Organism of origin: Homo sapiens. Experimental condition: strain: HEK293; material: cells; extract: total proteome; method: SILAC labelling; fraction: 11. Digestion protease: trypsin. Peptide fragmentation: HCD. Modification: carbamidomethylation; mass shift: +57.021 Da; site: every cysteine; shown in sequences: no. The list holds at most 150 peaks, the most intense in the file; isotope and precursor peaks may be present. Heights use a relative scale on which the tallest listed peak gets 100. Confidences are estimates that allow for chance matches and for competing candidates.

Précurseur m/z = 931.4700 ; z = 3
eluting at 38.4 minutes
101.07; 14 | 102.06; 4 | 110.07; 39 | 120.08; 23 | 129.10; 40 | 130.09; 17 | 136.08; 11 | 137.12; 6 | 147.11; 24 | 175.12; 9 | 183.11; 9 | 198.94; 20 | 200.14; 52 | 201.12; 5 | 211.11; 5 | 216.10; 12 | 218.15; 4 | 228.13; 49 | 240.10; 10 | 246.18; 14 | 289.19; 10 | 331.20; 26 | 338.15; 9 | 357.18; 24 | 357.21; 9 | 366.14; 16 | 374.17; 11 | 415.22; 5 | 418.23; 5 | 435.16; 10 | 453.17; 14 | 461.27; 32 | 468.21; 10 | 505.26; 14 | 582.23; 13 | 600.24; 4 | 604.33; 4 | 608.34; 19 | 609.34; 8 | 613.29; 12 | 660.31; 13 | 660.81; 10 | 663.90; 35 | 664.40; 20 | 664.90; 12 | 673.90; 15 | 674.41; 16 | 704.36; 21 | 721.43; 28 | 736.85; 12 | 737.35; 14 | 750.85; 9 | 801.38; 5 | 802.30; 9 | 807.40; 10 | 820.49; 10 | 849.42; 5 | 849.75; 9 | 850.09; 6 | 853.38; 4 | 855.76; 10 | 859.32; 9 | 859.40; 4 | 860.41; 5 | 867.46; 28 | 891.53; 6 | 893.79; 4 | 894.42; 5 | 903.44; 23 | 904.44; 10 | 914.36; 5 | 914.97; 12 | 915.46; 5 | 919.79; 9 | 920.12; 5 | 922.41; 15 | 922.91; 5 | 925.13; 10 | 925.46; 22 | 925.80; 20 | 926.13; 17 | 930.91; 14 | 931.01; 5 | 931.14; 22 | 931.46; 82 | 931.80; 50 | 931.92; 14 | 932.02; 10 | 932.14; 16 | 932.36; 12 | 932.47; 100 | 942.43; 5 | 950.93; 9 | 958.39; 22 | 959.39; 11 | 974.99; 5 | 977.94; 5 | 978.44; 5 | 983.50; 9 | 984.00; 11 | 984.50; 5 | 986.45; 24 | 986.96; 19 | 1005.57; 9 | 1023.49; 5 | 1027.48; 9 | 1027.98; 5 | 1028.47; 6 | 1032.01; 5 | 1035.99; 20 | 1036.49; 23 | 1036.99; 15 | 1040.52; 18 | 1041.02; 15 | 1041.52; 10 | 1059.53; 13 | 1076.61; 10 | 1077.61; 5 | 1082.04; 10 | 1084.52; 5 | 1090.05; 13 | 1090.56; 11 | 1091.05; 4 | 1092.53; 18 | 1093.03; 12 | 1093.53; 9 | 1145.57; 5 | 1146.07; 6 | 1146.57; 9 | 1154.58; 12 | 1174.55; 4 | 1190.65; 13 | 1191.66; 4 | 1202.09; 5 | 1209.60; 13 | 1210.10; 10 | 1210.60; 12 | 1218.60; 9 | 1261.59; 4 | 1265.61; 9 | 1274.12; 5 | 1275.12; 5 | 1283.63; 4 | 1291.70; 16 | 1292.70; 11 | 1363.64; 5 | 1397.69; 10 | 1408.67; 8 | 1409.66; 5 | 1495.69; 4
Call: NLEQQVNHSQQGHTNANAVLFSQVK with an M+1 precursor, 90%
Elemental formula: C118H187N39O40; Share of listed intensity explained: 55%; Bond coverage: 18 of 24; Species: Homo sapiens; Measured neutral mass: 2791.388 Da (M+1 peak); Order not shown by the fragments: N1-L2, S9-G12, S22-Q23
Peak labels: Imm-Q at 101.07; Imm-E at 102.06; Imm-H at 110.07; Imm-F at 120.08; y1-H2O at 129.10; y1-NH3 at 130.09; y1 at 147.11; a2 at 200.14; b2-NH3 at 211.11; int. SQ at 216.10; b2 at 228.13; y2 at 246.18; b3 at 357.18; y3-NH3 at 357.21; y4 at 461.27; b4-NH3 at 468.21; y5 at 608.34; y5 isotope at 609.34; b5 at 613.29; y6 at 721.43; b13^2 at 750.85; b14^2 at 801.38; y7 at 820.49; y8 at 891.53; y17^2 at 914.97; precursor-H2O^3 at 925.13; precursor-NH3^3 at 925.46; precursor-NH3^3 isotope at 925.80; precursor-NH3^3 2nd isotope at 926.13; precursor^3 at 931.14; precursor^3 isotope at 931.46; precursor^3 2nd isotope at 931.80; precursor^3 3rd isotope at 932.14; b17-NH3^2 at 942.43; b17^2 at 950.93; y18-NH3^2 at 974.99; b18-NH3^2 at 977.94; b18-NH3^2 isotope at 978.44; y18^2 at 983.50; y18^2 isotope at 984.00; y18^2 2nd isotope at 984.50; b18^2 at 986.45; b18^2 isotope at 986.96; y9 at 1005.57; b19-NH3^2 at 1027.48; b19-NH3^2 isotope at 1027.98; b19-NH3^2 2nd isotope at 1028.47; y19-NH3^2 at 1032.01; b19^2 at 1035.99; b19^2 isotope at 1036.49; b19^2 2nd isotope at 1036.99; y19^2 at 1040.52; y19^2 isotope at 1041.02; y19^2 2nd isotope at 1041.52; y10 at 1076.61; y10 isotope at 1077.61; y20^2 at 1090.05; y20^2 isotope at 1090.56; y20^2 2nd isotope at 1091.05; b20^2 at 1092.53; b20^2 isotope at 1093.03; b20^2 2nd isotope at 1093.53; y21-NH3^2 at 1145.57; y21-NH3^2 isotope at 1146.07; y21-NH3^2 2nd isotope at 1146.57; y11 at 1190.65; y11 isotope at 1191.66; y23-NH3^2 at 1274.12; y12 at 1291.70; y12 isotope at 1292.70; b12 at 1363.64